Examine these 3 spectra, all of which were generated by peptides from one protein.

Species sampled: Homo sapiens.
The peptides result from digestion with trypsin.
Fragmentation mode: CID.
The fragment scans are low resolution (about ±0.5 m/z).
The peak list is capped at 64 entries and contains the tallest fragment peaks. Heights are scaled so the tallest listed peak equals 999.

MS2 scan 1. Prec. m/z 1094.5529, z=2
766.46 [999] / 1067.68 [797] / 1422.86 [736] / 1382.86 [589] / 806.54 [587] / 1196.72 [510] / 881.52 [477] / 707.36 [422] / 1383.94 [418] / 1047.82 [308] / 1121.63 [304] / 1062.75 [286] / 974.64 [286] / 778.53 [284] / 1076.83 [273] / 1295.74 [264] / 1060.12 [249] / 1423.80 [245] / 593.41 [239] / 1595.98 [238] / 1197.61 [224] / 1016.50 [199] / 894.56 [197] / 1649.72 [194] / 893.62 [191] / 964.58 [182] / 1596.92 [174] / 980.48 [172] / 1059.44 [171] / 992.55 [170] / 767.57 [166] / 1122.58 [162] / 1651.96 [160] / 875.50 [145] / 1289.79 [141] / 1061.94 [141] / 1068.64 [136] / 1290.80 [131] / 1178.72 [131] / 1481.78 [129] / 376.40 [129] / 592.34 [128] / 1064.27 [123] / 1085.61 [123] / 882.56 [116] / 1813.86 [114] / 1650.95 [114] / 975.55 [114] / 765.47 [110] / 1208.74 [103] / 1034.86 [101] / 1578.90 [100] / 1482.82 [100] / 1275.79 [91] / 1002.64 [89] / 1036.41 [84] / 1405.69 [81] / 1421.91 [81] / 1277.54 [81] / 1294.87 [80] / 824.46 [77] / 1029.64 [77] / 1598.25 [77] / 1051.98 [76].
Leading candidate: (tmt)-SFENVSVESVDSSSEK(tmt) [99%]
What each peak is: 766.46 y5; 1067.68 y8; 1422.86 b11; 1382.86 y11; 806.54 b5; 1196.72 y9; 881.52 y6; 707.36 b4; 1383.94 y11 M+1; 1121.63 b8; 974.64 b7-H2O; 778.53 a5; 1295.74 y10; 1423.80 b11 M+1; 593.41 b3; 1595.98 y13; 1197.61 y9 M+1; 893.62 b6; 964.58 a7; 980.48 y7; 992.55 b7; 767.57 y5 M+1; 1122.58 b8 M+1; 875.50 b6-H2O; 1289.79 b10-H2O; 1068.64 y8 M+1; 1290.80 b10-H2O M+1; 1178.72 y9-H2O; 1481.78 y12; 376.40 y1; 592.34 y3; 1085.61 parent-H2O++; 882.56 y6 M+1; 1208.74 b9; 1578.90 b13-H2O or y13-NH3; 1482.82 y12 M+1; 1405.69 b11-NH3

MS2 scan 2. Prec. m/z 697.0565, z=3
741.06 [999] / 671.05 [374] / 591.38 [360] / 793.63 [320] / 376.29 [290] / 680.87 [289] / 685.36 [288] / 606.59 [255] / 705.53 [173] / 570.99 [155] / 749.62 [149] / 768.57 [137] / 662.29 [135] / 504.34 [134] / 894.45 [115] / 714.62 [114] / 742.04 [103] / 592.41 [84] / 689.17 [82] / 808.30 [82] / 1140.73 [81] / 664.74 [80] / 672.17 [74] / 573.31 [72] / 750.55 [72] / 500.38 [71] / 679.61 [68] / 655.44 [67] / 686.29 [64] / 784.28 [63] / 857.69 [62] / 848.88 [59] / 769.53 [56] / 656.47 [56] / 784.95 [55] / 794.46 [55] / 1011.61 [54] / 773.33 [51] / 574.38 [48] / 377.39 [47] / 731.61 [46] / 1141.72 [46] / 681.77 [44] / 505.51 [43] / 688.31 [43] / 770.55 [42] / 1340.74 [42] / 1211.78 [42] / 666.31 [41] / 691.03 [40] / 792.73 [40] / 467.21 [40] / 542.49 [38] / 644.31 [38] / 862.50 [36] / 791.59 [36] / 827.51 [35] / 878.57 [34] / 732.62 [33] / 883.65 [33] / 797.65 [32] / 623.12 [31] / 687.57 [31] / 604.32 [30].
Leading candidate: (tmt)-AQLLLDQEAESASQK(tmt) [99%]
What each peak is: 741.06 b12-H2O++; 671.05 b10++; 591.38 y3; 793.63 b13++; 376.29 y1; 606.59 b9++; 705.53 b11-H2O++; 570.99 b8++; 749.62 y5 or b12++; 768.57 b5; 504.34 y2; 714.62 b11++; 592.41 y3 M+1; 1140.73 b8; 655.44 b4; 769.53 b5 M+1; 1011.61 b7; 377.39 y1 M+1; 1141.72 b8 M+1; 505.51 y2 M+1; 1340.74 b10; 1211.78 b9; 542.49 b3; 878.57 y6; 883.65 b6

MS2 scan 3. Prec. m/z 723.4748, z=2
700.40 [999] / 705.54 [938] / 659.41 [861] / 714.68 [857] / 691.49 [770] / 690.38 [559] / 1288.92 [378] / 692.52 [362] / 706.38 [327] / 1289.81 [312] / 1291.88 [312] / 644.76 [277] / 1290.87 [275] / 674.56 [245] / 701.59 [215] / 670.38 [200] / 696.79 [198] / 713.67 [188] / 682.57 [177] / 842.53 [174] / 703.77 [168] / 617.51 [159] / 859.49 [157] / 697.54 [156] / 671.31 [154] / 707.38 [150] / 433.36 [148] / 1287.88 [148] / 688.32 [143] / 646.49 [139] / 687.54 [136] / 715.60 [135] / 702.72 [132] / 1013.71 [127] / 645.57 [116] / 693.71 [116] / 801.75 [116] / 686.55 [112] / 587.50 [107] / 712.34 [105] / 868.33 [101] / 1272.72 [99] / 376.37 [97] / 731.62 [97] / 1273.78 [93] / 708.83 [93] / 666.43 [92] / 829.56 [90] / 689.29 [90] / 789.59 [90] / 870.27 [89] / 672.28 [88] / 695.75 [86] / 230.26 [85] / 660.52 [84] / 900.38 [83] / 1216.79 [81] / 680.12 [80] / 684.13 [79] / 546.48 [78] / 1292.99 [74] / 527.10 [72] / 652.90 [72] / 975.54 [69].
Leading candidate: (tmt)-K(tmt)QNALGK(tmt) [99%]
What each peak is: 714.68 parent-H2O++; 842.53 y6-NH3; 617.51 y4; 859.49 y6; 697.54 b2-H2O; 433.36 y2; 687.54 a2; 1013.71 b5; 587.50 b1; 376.37 y1; 731.62 y5; 829.56 b3; 900.38 b4; 546.48 y3

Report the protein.
Rho GTPase-activating protein 29 (ARHGAP29, Q52LW3).

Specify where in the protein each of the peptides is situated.
SFENVSVESVDSSSEK (171-186), KQNALGK (956-962), AQLLLDQEAESASQK (971-985).

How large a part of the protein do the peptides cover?
Residue count: 38 covered of 1261 total (3%).